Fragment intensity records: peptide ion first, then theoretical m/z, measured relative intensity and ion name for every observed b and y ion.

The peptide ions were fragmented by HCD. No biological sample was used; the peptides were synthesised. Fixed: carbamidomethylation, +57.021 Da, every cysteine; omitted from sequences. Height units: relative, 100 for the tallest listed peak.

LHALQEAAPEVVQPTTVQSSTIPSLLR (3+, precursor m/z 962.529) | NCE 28
moz = 585.372, intensity = 100, assignment = y_5
moz = 834.447, intensity = 89, assignment = b_8
moz = 1499.843, intensity = 57, assignment = y_14
moz = 1101.626, intensity = 43, assignment = y_10
moz = 1386.738, intensity = 40, assignment = b_13
moz = 1386.748, intensity = 40, assignment = y_26++
moz = 750.425, intensity = 40, assignment = y_14++
moz = 973.568, intensity = 37, assignment = y_9
moz = 1258.679, intensity = 26, assignment = b_12
moz = 1159.611, intensity = 25, assignment = b_11
moz = 580.309, intensity = 24, assignment = b_11++
moz = 886.536, intensity = 21, assignment = y_8
moz = 763.410, intensity = 19, assignment = b_7
moz = 1060.542, intensity = 18, assignment = b_10
moz = 799.504, intensity = 14, assignment = y_7
moz = 530.775, intensity = 13, assignment = b_10++
moz = 1200.695, intensity = 13, assignment = y_11
moz = 698.456, intensity = 12, assignment = y_6
moz = 629.843, intensity = 11, assignment = b_12++
moz = 1301.742, intensity = 10, assignment = y_12
moz = 693.872, intensity = 10, assignment = b_13++
moz = 692.373, intensity = 9, assignment = b_6
moz = 175.119, intensity = 6, assignment = y_1
moz = 814.454, intensity = 6, assignment = y_15++
moz = 322.187, intensity = 6, assignment = b_3
moz = 563.330, intensity = 6, assignment = b_5
moz = 1627.901, intensity = 5, assignment = y_15
moz = 1402.790, intensity = 5, assignment = y_13
moz = 957.010, intensity = 5, assignment = b_18++
moz = 251.150, intensity = 5, assignment = b_2
moz = 1026.570, intensity = 5, assignment = y_19++
moz = 742.399, intensity = 5, assignment = b_14++
moz = 288.203, intensity = 5, assignment = y_2
moz = 435.271, intensity = 4, assignment = b_4
moz = 1000.526, intensity = 4, assignment = b_19++
moz = 488.319, intensity = 3, assignment = y_4
moz = 843.446, intensity = 3, assignment = b_16++
moz = 382.208, intensity = 2, assignment = b_7++
moz = 551.317, intensity = 2, assignment = y_10++
moz = 931.500, intensity = 2, assignment = b_9
moz = 417.727, intensity = 2, assignment = b_8++
moz = 466.253, intensity = 2, assignment = b_9++
moz = 892.981, intensity = 1, assignment = b_17++
moz = 1726.970, intensity = 1, assignment = y_16
moz = 1584.838, intensity = 1, assignment = b_15
moz = 401.287, intensity = 1, assignment = y_3
moz = 1151.108, intensity = 1, assignment = b_22++
moz = 1784.954, intensity = 1, assignment = b_17
moz = 293.190, intensity = 1, assignment = y_5++

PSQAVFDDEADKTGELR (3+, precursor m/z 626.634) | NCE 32
moz = 698.323, intensity = 100, assignment = y_12++
moz = 783.376, intensity = 73, assignment = y_14++
moz = 890.921, intensity = 63, assignment = y_16++
moz = 747.857, intensity = 61, assignment = y_13++
moz = 575.315, intensity = 49, assignment = y_5
moz = 288.203, intensity = 47, assignment = y_2
moz = 384.188, intensity = 42, assignment = b_4
moz = 185.092, intensity = 33, assignment = b_2
moz = 847.405, intensity = 29, assignment = y_15++
moz = 624.789, intensity = 29, assignment = y_11++
moz = 567.275, intensity = 28, assignment = y_10++
moz = 703.410, intensity = 28, assignment = y_6
moz = 1395.639, intensity = 27, assignment = y_12
moz = 313.151, intensity = 27, assignment = b_3
moz = 474.267, intensity = 25, assignment = y_4
moz = 818.437, intensity = 23, assignment = y_7
moz = 483.256, intensity = 21, assignment = b_5
moz = 889.474, intensity = 21, assignment = y_8
moz = 1248.570, intensity = 18, assignment = y_11
moz = 509.762, intensity = 17, assignment = y_9++
moz = 175.119, intensity = 15, assignment = y_1
moz = 1133.543, intensity = 13, assignment = y_10
moz = 1018.516, intensity = 11, assignment = y_9
moz = 445.241, intensity = 10, assignment = y_8++
moz = 352.208, intensity = 8, assignment = y_6++
moz = 860.378, intensity = 7, assignment = b_8
moz = 745.352, intensity = 6, assignment = b_7
moz = 1494.707, intensity = 5, assignment = y_13
moz = 409.722, intensity = 5, assignment = y_7++
moz = 630.325, intensity = 5, assignment = b_6
moz = 989.421, intensity = 3, assignment = b_9
moz = 1565.744, intensity = 3, assignment = y_14
moz = 417.246, intensity = 3, assignment = y_3
moz = 795.850, intensity = 3, assignment = b_15++
moz = 1175.485, intensity = 2, assignment = b_11
moz = 731.328, intensity = 2, assignment = b_14++

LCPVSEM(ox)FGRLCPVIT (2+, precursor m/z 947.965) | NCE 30
moz = 274.122, intensity = 100, assignment = b_2
moz = 597.276, intensity = 61, assignment = b_10++
moz = 1193.544, intensity = 51, assignment = b_10
moz = 1621.808, intensity = 25, assignment = y_14
moz = 429.271, intensity = 24, assignment = y_4
moz = 1425.687, intensity = 22, assignment = y_12
moz = 233.150, intensity = 21, assignment = y_2
moz = 1466.659, intensity = 19, assignment = b_12
moz = 470.243, intensity = 18, assignment = b_4
moz = 915.508, intensity = 18, assignment = y_8
moz = 1062.576, intensity = 15, assignment = y_9
moz = 1306.628, intensity = 14, assignment = b_11
moz = 811.407, intensity = 10, assignment = y_14++
moz = 589.301, intensity = 10, assignment = y_5
moz = 686.318, intensity = 10, assignment = b_6
moz = 1209.612, intensity = 8, assignment = y_10
moz = 1338.654, intensity = 7, assignment = y_11
moz = 733.833, intensity = 6, assignment = b_12++
moz = 371.175, intensity = 5, assignment = b_3
moz = 653.818, intensity = 5, assignment = b_11++
moz = 120.066, intensity = 2, assignment = y_1

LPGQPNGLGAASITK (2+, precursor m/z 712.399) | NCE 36
moz = 1028.573, intensity = 100, assignment = y_11
moz = 647.372, intensity = 40, assignment = y_7
moz = 248.160, intensity = 39, assignment = y_2
moz = 396.224, intensity = 27, assignment = b_4
moz = 817.478, intensity = 20, assignment = y_9
moz = 147.113, intensity = 18, assignment = y_1
moz = 448.277, intensity = 15, assignment = y_4
moz = 211.144, intensity = 15, assignment = b_2
moz = 268.166, intensity = 15, assignment = b_3
moz = 519.314, intensity = 13, assignment = y_5
moz = 931.521, intensity = 13, assignment = y_10
moz = 1213.654, intensity = 11, assignment = y_13
moz = 655.857, intensity = 9, assignment = y_14++
moz = 514.790, intensity = 9, assignment = y_11++
moz = 760.456, intensity = 8, assignment = y_8
moz = 590.351, intensity = 8, assignment = y_6
moz = 361.245, intensity = 7, assignment = y_3
moz = 834.447, intensity = 7, assignment = b_9
moz = 664.341, intensity = 7, assignment = b_7
moz = 905.484, intensity = 6, assignment = b_10
moz = 777.425, intensity = 5, assignment = b_8
moz = 1063.553, intensity = 4, assignment = b_12
moz = 976.521, intensity = 2, assignment = b_11
moz = 1310.706, intensity = 1, assignment = y_14
moz = 607.320, intensity = 1, assignment = b_6

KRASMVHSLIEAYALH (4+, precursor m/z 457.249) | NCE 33
moz = 156.077, intensity = 100, assignment = y_1
moz = 449.240, intensity = 43, assignment = b_8++
moz = 505.782, intensity = 36, assignment = b_9++
moz = 340.198, intensity = 22, assignment = y_3
moz = 269.161, intensity = 20, assignment = y_2
moz = 405.724, intensity = 19, assignment = b_7++
moz = 503.261, intensity = 16, assignment = y_4
moz = 562.324, intensity = 13, assignment = b_10++
moz = 626.838, intensity = 10, assignment = y_11++
moz = 626.845, intensity = 10, assignment = b_11++
moz = 574.298, intensity = 10, assignment = y_5
moz = 252.134, intensity = 5, assignment = y_4++
moz = 662.364, intensity = 5, assignment = b_12++
moz = 673.381, intensity = 3, assignment = b_6
moz = 703.341, intensity = 3, assignment = y_6
moz = 299.829, intensity = 3, assignment = b_8+++
moz = 443.272, intensity = 2, assignment = b_4
moz = 337.524, intensity = 2, assignment = b_9+++
moz = 810.440, intensity = 1, assignment = b_7
moz = 270.818, intensity = 1, assignment = b_7+++
moz = 337.194, intensity = 1, assignment = b_6++
moz = 287.653, intensity = 1, assignment = y_5++
moz = 418.233, intensity = 1, assignment = b_11+++
moz = 385.205, intensity = 1, assignment = y_10+++
moz = 170.603, intensity = 1, assignment = y_3++
moz = 285.203, intensity = 1, assignment = b_2

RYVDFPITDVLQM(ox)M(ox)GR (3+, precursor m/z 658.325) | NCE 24
moz = 681.336, intensity = 100, assignment = b_5
moz = 654.270, intensity = 86, assignment = y_5
moz = 767.354, intensity = 85, assignment = y_6
moz = 1107.547, intensity = 61, assignment = b_9
moz = 891.472, intensity = 59, assignment = b_7
moz = 389.698, intensity = 53, assignment = b_6++
moz = 1082.497, intensity = 45, assignment = y_9
moz = 526.211, intensity = 40, assignment = y_4
moz = 1206.615, intensity = 31, assignment = b_10
moz = 554.277, intensity = 28, assignment = b_9++
moz = 981.449, intensity = 27, assignment = y_8
moz = 384.181, intensity = 25, assignment = y_6++
moz = 603.811, intensity = 22, assignment = b_10++
moz = 446.240, intensity = 20, assignment = b_7++
moz = 496.764, intensity = 19, assignment = b_8++
moz = 541.752, intensity = 16, assignment = y_9++
moz = 866.422, intensity = 14, assignment = y_7
moz = 992.520, intensity = 13, assignment = b_8
moz = 327.639, intensity = 13, assignment = y_5++
moz = 379.176, intensity = 13, assignment = y_3
moz = 534.267, intensity = 11, assignment = b_4
moz = 797.900, intensity = 11, assignment = b_13++
moz = 232.140, intensity = 9, assignment = y_2
moz = 433.715, intensity = 5, assignment = y_7++
moz = 341.171, intensity = 5, assignment = b_5++
moz = 660.353, intensity = 4, assignment = b_11++
moz = 646.820, intensity = 4, assignment = y_11++
moz = 175.119, intensity = 3, assignment = y_1

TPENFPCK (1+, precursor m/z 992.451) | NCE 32
moz = 404.196, intensity = 100, assignment = y_3
moz = 589.262, intensity = 70, assignment = b_5
moz = 551.265, intensity = 28, assignment = y_4
moz = 665.308, intensity = 28, assignment = y_5
moz = 442.193, intensity = 15, assignment = b_4
moz = 891.403, intensity = 13, assignment = y_7
moz = 794.350, intensity = 12, assignment = y_6
moz = 307.143, intensity = 5, assignment = y_2